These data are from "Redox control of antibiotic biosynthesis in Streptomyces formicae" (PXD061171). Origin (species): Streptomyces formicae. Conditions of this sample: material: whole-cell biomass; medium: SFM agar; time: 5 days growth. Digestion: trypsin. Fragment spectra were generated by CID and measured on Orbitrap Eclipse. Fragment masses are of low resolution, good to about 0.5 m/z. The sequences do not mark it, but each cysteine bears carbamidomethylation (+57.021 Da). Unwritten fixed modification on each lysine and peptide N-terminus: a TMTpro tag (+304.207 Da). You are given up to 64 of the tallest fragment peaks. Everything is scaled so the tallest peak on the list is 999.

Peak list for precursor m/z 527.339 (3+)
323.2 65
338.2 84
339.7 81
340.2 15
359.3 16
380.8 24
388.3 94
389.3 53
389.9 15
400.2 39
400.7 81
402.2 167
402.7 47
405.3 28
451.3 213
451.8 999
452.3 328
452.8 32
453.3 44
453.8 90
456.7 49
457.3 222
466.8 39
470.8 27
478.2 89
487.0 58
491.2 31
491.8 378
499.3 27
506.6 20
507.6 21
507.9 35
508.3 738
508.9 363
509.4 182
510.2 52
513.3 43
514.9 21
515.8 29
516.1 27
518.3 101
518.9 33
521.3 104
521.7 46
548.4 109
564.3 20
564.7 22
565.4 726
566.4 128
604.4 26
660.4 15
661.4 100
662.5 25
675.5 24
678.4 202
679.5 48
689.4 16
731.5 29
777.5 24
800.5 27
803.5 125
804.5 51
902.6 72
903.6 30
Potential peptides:
- VSLAQVLNK 99%
Modifications: only the fixed ones
Formula: C59[13C]14H128N14[15N]4O19
Matched intensity: 56%
Backbone bonds with an ion: 6 of 8
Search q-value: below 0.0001
Species: Streptomyces formicae
Neutral mass: 1578.995 Da
What each peak is: b4++ = 338.2, y3++ = 339.7, b5++ = 402.2, y1 = 451.3, b6++ = 451.8, b7++ = 508.3, y2-NH3 = 548.4, y2 = 565.4, y2 iso1 = 566.4, b3 = 604.4, y3-NH3 = 661.4, y3-NH3 iso1 = 662.5, b4 = 675.5, y3 = 678.4, y3 iso1 = 679.5, y4 = 777.5, b5 = 803.5, b5 iso1 = 804.5, b6 = 902.6, b6 iso1 = 903.6